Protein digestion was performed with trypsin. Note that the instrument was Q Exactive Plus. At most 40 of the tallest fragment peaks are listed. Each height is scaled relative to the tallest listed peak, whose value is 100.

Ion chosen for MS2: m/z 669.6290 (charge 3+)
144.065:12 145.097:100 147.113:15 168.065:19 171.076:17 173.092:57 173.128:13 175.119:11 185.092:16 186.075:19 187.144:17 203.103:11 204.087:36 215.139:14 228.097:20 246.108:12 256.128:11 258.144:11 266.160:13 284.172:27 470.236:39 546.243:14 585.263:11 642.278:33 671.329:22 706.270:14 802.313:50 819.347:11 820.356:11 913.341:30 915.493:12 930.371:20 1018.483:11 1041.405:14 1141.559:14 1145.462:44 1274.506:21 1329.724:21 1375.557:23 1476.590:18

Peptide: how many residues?
A total of 19 residues.

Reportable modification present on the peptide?
Yes, it bears carbamidomethylation on C13.

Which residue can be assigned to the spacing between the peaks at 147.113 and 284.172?
The step is 137.059; histidine (H) has residue mass 137.059 and matches it.

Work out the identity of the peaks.
a2 145.097, y1 147.113, b2 173.092, int TT-H2O 185.092, int LT-CO 187.144, int TT 203.103, int LT 215.139, int TSG-H2O 228.097, int TSG 246.108, b3-H2O 256.128, int SGL 258.144, y2-H2O 266.160, y2 284.172, y4 470.236, y5 585.263, y6 642.278, y7 802.313, y8-NH3 913.341, y8 930.371, y9-NH3 1041.405, y10 1145.462, y11 1274.506, y12 1375.557, y13 1476.590

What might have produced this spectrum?
* TATSGLTTESQQC[+57.0215]GDGEHK, probability 99%

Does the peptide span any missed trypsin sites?
No, none.